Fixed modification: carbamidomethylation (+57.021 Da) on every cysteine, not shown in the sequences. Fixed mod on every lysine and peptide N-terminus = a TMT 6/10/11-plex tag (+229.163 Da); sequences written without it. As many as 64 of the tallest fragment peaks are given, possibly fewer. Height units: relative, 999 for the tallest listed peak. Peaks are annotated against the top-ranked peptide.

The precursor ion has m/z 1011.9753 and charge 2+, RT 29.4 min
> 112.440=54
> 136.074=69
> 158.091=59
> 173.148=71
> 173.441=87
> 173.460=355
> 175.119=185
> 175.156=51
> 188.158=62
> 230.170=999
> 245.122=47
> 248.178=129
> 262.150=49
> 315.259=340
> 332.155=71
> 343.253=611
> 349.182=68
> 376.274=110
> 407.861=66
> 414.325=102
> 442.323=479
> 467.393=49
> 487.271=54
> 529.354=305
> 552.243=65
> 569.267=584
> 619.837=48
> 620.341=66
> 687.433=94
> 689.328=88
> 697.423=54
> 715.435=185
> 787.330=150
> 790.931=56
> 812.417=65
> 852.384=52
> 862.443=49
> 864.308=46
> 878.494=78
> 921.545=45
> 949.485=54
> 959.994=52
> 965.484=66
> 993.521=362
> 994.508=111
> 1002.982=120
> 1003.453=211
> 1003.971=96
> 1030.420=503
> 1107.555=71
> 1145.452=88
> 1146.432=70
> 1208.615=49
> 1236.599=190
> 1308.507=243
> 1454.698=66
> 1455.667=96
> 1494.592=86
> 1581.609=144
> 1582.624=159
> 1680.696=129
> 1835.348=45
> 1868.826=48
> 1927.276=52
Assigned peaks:
mz,ion
175.119,y1
262.150,y2
349.182,y3
569.267,y5
787.330,y6
1030.420,y8
1145.452,y9
1308.507,y10
1494.592,y11
1581.609,y12
1680.696,y13
343.253,b1
442.323,b2
529.354,b3
715.435,b4
878.494,b5
993.521,b6
1107.555,b7
1236.599,b8
1454.698,b9
158.091,y1-17
245.122,y2-17
332.155,y3-17
552.243,y5-17
697.423,b4-18
315.259,a1
414.325,a2
687.433,a4
1208.615,a8
1002.982,precursor-18(2+)
1003.453,precursor-17(2+)
136.074,immonium Y
230.170,intact tag
1582.624,y12 M+1
Best hit: LVSWYDNEW(+31.99)GYSSR - 90%
Elemental formula: C89[13C]4H128N21[15N]O29 | Precursor error: +1.9 ppm | Explained intensity: 75% | Bonds covered: 12 of 13 | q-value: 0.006 | Observed mass: 2021.936 Da

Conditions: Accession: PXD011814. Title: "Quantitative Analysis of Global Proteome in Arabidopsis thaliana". The sample was sourced from Arabidopsis thaliana. Conditions of this sample: material: seedling. Digested with trypsin. How were the spectra acquired? On Q Exactive, using HCD.